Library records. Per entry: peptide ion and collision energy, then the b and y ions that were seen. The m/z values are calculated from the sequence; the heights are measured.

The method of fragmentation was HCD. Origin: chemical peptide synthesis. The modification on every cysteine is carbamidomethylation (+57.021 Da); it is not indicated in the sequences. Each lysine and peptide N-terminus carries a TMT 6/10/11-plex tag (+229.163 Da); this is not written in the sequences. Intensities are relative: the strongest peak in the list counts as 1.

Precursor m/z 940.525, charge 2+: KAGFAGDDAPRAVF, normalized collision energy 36
1. 166.086|0.020 y1
2. 492.293|0.020 y4
3. 553.324|0.060 b7²⁺
4. 587.428|0.260 b1
5. 589.346|0.130 y5
6. 610.837|0.200 b8²⁺
7. 646.356|0.100 b9²⁺
8. 658.465|0.080 b2
9. 660.383|1.000 y6
10. 715.487|0.040 b3
11. 772.933|0.080 b11²⁺
12. 775.410|0.320 y7
13. 808.451|0.040 b12²⁺
14. 857.986|0.060 b13²⁺
15. 862.555|0.040 b4
16. 890.437|0.010 y8
17. 933.592|0.040 b5
18. 947.458|0.020 y9
19. 990.614|0.020 b6
20. 1018.495|0.020 y10
21. 1105.641|0.210 b7
22. 1220.668|0.330 b8
23. 1291.705|0.060 b9
24. 1293.622|0.070 y13
25. 1388.757|0.010 b10

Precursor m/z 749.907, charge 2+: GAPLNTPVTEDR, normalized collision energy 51
1. 175.119|0.930 y1
2. 287.192|1.000 b1
3. 290.146|0.290 y2
4. 358.229|1.000 b2
5. 409.206|0.060 y7²⁺
6. 419.188|0.050 y3
7. 455.282|0.160 b3
8. 520.236|0.050 y4
9. 568.366|0.330 b4
10. 619.305|0.020 y5
11. 682.409|0.270 b5
12. 716.357|0.090 y6
13. 783.456|0.040 b6
14. 817.405|0.010 y7
15. 931.448|0.010 y8

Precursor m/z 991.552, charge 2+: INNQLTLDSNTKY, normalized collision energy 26
1. 343.254|0.500 b1
2. 699.399|0.250 b4
3. 812.483|0.250 b5
4. 841.462|1.000 y5
5. 901.015|0.500 b12²⁺
6. 956.489|0.250 y6
7. 1141.641|0.500 b8

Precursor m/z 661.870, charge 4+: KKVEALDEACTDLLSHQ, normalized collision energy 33
1. 147.076|0.150 y1
2. 284.135|0.360 y2
3. 315.567|0.010 b2³⁺
4. 371.167|0.360 y3
5. 391.604|0.090 b4³⁺
6. 407.209|0.040 y7²⁺
7. 415.283|0.070 b5³⁺
8. 452.978|0.170 b6³⁺
9. 484.251|0.240 y4
10. 487.224|0.100 y8²⁺
11. 491.320|0.830 b7³⁺
12. 522.381|0.020 b3²⁺
13. 522.743|0.020 y9²⁺
14. 534.334|0.800 b8³⁺
15. 558.013|1.000 b9³⁺
16. 586.902|0.050 b4²⁺
17. 597.336|0.240 y5
18. 611.357|0.270 b10³⁺
19. 622.421|0.080 b5²⁺
20. 645.039|0.060 b11³⁺
21. 678.963|0.120 b6²⁺
22. 683.382|0.780 b12³⁺
23. 712.362|0.300 y6
24. 721.076|0.140 b13³⁺
25. 736.476|0.350 b7²⁺
26. 758.771|0.040 b14³⁺
27. 787.782|0.040 b15³⁺
28. 800.997|0.440 b8²⁺
29. 813.410|0.370 y7
30. 836.516|0.560 b9²⁺
31. 916.531|0.100 b10²⁺
32. 967.055|0.020 b11²⁺
33. 973.441|0.180 y8
34. 1024.569|0.220 b12²⁺
35. 1044.478|0.060 y9
36. 1081.111|0.070 b13²⁺
37. 1173.521|0.020 y10
38. 1288.547|0.020 y11

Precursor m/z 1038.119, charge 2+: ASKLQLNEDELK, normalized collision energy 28
1. 301.207|0.170 b1
2. 376.276|0.900 y1
3. 388.239|0.090 b2
4. 489.360|0.530 y2
5. 618.402|1.000 y3
6. 729.422|0.170 b9²⁺
7. 733.429|0.290 y4
8. 745.497|0.450 b3
9. 793.943|0.200 b10²⁺
10. 844.503|0.060 y10²⁺
11. 850.485|0.160 b11²⁺
12. 858.581|0.400 b4
13. 862.472|0.100 y5
14. 888.019|0.250 y11²⁺
15. 976.515|0.450 y6
16. 986.640|0.480 b5
17. 1089.599|0.290 y7
18. 1099.724|0.270 b6
19. 1213.767|0.180 b7
20. 1217.657|0.260 y8
21. 1330.742|0.240 y9
22. 1342.809|0.210 b8
23. 1457.836|0.770 b9
24. 1586.879|0.290 b10
25. 1699.963|0.160 b11
26. 1775.031|0.090 y11

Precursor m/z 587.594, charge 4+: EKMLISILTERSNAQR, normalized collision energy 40
1. 175.119|1.000 y1
2. 303.178|0.130 y2
3. 358.739|0.190 b2²⁺
4. 366.199|0.180 y6²⁺
5. 374.215|0.110 y3
6. 424.259|0.350 b3²⁺
7. 430.720|0.030 y7²⁺
8. 480.801|0.640 b4²⁺
9. 481.244|0.040 y8²⁺
10. 537.343|0.470 b5²⁺
11. 575.290|0.260 y5
12. 580.859|0.950 b6²⁺
13. 591.695|0.030 b11³⁺
14. 594.328|0.030 y10²⁺
15. 637.401|0.200 b7²⁺
16. 637.844|0.090 y11²⁺
17. 658.720|0.070 b13³⁺
18. 663.721|0.070 y15³⁺
19. 682.399|0.050 b14³⁺
20. 693.943|0.100 b8²⁺
21. 694.386|0.100 y12²⁺
22. 725.085|0.120 b15³⁺
23. 750.928|0.060 y13²⁺
24. 816.448|0.060 y14²⁺
25. 987.577|0.040 b13²⁺